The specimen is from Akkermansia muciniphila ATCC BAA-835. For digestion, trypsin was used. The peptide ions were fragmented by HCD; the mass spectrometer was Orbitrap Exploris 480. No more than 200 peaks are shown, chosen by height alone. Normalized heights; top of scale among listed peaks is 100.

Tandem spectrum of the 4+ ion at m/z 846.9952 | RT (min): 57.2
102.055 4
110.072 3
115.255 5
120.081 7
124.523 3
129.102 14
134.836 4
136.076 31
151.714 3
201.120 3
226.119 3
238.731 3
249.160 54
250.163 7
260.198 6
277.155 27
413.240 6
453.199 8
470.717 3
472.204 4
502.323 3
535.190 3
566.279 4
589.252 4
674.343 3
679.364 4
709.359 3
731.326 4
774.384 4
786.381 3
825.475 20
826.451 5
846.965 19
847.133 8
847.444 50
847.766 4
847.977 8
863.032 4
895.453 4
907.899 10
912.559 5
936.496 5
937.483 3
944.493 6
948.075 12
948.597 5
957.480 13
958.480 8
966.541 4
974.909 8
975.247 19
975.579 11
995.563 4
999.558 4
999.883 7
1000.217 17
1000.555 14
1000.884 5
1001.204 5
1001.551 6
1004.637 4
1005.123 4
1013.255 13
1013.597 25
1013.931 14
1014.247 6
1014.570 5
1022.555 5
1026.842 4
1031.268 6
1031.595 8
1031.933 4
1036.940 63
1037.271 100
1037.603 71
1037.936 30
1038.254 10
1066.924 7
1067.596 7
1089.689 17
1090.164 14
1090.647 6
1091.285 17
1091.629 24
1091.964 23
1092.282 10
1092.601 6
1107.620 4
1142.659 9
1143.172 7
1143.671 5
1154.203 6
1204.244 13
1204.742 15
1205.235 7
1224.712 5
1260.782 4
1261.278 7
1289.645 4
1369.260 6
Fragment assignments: 260.20: y(2); 502.32: y(4); 825.48: y(7); 413.24: y(7)++; 995.56: y(9); 863.03: y(15)++; 912.56: y(16)++; 948.08: y(17)++; 1089.69: y(20)++; 1204.24: y(22)++; 1260.78: y(23)++; 974.91: y(27)+++; 1013.26: y(28)+++; 1036.94: y(29)+++; 1091.29: y(30)+++; 277.16: b(2); 129.10: y(1)-H2O; 1369.26: b(26)-NH3++; 249.16: a(2); 453.20: int PPEE; 679.36: int PPEEIL; 102.06: imm E; 120.08: imm F; 136.08: imm Y; 250.16: a(2) isotope; 975.25: y(27)+++ isotope; 975.58: y(27)+++ 2nd isotope; 1013.60: y(28)+++ isotope; 1013.93: y(28)+++ 2nd isotope; 1037.27: y(29)+++ isotope; 1037.60: y(29)+++ 2nd isotope; 1037.94: y(29)+++ 3rd isotope; 1204.74: y(22)++ isotope; 1205.24: y(22)++ 2nd isotope; 1261.28: y(23)++ isotope
Best candidate: LYADSDSLITKGLIAVFIRLLSGLPPEEILK (fairly confident)
PTMs: none; Elemental formula: C158H262N36O45; Precursor mass error: +5.8 ppm; From protein: Fe-S metabolism associated SufE (Amuc_1753, B2UML5); Position in protein: 68-98; Order not fixed by the main ion series: S5-L8, T10-K11, G12-I14, F17-S22, G23-L24, P25-E27, E28-I29, L30-K31